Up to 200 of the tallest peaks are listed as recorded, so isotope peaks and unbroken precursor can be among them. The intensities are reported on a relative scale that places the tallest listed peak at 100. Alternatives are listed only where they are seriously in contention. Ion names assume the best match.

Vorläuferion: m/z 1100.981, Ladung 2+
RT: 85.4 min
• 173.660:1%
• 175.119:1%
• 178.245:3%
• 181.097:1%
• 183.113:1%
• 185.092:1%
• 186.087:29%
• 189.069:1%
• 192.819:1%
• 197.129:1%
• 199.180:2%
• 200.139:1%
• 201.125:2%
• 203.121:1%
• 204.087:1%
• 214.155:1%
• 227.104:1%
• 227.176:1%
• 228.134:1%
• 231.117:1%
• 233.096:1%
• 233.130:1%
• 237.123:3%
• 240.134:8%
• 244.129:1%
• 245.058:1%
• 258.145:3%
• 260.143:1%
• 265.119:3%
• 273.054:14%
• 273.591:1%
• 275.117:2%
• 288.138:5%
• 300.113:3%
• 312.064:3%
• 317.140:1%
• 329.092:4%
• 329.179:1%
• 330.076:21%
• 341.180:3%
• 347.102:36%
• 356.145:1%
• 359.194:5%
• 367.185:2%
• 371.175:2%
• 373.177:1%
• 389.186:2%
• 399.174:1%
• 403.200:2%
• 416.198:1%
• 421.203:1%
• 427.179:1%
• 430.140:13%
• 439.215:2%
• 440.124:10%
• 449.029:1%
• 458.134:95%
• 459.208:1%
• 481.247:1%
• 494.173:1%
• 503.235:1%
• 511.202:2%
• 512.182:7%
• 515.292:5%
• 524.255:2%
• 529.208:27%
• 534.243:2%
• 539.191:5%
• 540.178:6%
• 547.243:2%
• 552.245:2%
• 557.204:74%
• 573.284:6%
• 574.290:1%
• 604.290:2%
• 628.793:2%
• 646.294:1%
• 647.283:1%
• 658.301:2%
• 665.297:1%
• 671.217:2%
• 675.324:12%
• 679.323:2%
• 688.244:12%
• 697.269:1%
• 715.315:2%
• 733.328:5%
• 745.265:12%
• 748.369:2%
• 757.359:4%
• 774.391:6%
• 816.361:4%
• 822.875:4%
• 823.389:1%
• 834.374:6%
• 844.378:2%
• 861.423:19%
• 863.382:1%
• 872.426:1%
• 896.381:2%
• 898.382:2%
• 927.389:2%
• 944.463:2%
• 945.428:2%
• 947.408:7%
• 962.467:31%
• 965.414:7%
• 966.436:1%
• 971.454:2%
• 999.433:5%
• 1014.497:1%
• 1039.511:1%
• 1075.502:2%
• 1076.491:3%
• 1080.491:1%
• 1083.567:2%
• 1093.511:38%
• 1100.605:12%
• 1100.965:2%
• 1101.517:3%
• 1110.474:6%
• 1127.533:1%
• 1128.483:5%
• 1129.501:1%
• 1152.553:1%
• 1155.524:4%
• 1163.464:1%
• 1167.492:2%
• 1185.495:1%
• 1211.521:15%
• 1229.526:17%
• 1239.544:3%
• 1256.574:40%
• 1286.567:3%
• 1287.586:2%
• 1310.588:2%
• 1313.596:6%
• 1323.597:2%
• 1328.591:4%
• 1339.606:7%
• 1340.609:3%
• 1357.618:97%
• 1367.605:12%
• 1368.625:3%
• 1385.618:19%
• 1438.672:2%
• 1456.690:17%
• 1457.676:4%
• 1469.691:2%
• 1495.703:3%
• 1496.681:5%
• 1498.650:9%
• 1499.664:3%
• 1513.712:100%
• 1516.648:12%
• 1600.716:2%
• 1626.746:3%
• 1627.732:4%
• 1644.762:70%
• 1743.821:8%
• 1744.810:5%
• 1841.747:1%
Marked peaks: internal-VT-H2O at 183.113, internal-GQ at 186.087, internal-MG at 189.069, internal-QV-CO at 200.139, internal-VT at 201.125, internal-VM-CO at 203.121, internal-QV at 228.134, internal-VM at 231.117, internal-MT at 233.096, internal-TY-CO at 237.123, internal-GVT-H2O at 240.134, y2-H2O at 244.129, a2 at 245.058, internal-GVT at 258.145, internal-TY at 265.119, b2 at 273.054, internal-VMG at 288.138, b3-H2O at 312.064, internal-C[Carbamidomethyl]R at 317.140, b3 at 330.076, y3-H2O at 341.180, y3 at 359.194, internal-MGVT at 389.186, internal-GQVM at 416.198, a4 at 430.140, b4-H2O at 440.124, b4 at 458.134, y4 at 515.292, a5 at 529.208, b5-H2O at 539.191, b5-NH3 at 540.178, b5 at 557.204, y10²⁺ at 628.793, y5-NH3 at 658.301, b6-NH3 at 671.217, y5 at 675.324, b6 at 688.244, b7 at 745.265, y13²⁺ at 757.359, y6 at 774.391, y14²⁺ at 822.875, y7 at 861.423, y8-H2O at 944.463, y8 at 962.467, y9-H2O at 1075.502, y9-NH3 at 1076.491, y9 at 1093.511, y10-NH3 at 1239.544, y10 at 1256.574, y11-H2O at 1339.606, y11-H2O M+1 at 1340.609, y11 at 1357.618, y12-H2O at 1438.672, y12 at 1456.690, y13-H2O at 1495.703, y13-NH3 at 1496.681, y13 at 1513.712, y14-H2O at 1626.746, y14-NH3 at 1627.732, y14 at 1644.762, y15 at 1743.821, y15 M+1 at 1744.810
Likeliest peptide: C[Pyro-carbamidomethyl]EGQVMGVTYMTSVC[Carbamidomethyl]RPDK
Confidence: moderate
Observed mass: 2199.947 Da

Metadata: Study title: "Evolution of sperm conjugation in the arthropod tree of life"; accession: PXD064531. The sample was digested using trypsin. Mass spectrometer: Orbitrap Fusion Lumos.